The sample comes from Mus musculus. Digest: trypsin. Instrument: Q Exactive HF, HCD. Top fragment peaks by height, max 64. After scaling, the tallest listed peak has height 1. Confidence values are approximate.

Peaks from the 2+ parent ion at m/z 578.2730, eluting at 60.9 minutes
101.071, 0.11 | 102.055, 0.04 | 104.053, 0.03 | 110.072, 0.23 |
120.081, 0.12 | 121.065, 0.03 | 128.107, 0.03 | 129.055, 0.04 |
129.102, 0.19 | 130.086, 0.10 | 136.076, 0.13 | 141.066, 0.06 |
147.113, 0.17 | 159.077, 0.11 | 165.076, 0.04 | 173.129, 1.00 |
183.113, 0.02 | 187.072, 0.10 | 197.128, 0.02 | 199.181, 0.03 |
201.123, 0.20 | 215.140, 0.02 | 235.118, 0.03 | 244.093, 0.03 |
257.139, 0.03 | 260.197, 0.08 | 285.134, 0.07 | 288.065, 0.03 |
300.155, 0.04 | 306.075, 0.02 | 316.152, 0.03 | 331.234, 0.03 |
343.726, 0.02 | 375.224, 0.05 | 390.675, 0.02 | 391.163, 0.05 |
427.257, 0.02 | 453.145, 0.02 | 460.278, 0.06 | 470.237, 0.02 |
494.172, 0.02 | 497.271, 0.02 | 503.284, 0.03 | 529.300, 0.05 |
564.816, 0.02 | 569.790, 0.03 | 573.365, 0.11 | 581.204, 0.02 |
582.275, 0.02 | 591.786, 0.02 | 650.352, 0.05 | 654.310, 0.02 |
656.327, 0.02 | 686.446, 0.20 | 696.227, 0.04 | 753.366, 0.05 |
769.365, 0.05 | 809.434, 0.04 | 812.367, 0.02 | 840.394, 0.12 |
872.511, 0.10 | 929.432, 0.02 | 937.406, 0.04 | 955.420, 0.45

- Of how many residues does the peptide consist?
  10 amino acid residues.

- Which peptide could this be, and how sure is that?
  TVDSCFQDLK (prob. 99%)

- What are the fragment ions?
  147.113  y1
260.197  y2
375.224  y3
503.284  y4
650.352  y5
753.366  y6
840.394  y7
955.420  y8
201.123  b2
316.152  b3
129.102  y1-H2O
130.086  y1-NH3
937.406  y8-H2O
183.113  b2-H2O
173.129  a2
244.093  internal QD
288.065  internal DSC-H2O
306.075  internal DSC
391.163  internal FQD
453.145  internal DSCF
494.172  internal CFQD
101.071  imm. Q
120.081  imm. F

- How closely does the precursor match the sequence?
  m/z (calc) = 578.2712; error = +3.2 ppm.

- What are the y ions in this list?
  y1, y2, y3, y4, y5, y6, y7 and y8.